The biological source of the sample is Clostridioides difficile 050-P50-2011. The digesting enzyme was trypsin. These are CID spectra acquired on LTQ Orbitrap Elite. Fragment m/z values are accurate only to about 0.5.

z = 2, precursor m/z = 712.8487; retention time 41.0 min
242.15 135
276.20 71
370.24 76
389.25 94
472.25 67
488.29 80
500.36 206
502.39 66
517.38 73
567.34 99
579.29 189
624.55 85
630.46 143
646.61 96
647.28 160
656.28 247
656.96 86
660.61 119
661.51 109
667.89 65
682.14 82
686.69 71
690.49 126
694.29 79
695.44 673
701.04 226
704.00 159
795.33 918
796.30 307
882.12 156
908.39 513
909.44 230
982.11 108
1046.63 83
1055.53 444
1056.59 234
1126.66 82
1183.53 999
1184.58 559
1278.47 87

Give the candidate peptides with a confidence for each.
{"LQGAFISESESEK": 0.99}

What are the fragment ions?
y11 = 1183.53, y7 = 795.33, y11 13C = 1184.58, y8 = 908.39, y9 = 1055.53, y7 13C = 796.30, y12^2+ = 656.28, y9 13C = 1056.59, y8 13C = 909.44, b5-NH3 = 500.36, y5 = 579.29, y12-H2O^2+ = 647.28, precursor-H2O^2+ = 704.00, b6 = 630.46, b2 = 242.15, y7-H2O^2+ = 389.25, b12 = 1278.47, y10 = 1126.66, b4 = 370.24, b5 = 517.38, y2 = 276.20

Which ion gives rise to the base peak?
For m/z 1183.53, the assignment is y11: the last 11 residues (GAFISESESEK), charge 1+.

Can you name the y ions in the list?
y2, y5, y7, y8, y9, y10, y11 and y12.

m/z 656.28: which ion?
m/z 656.28 = y12^2+; the last 12 residues (QGAFISESESEK), charge 2+.

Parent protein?
DNA translocase FtsK (KRQ00_000517, A0A9P3U0Q1), residues 688 to 700 (shared; other genes: 2).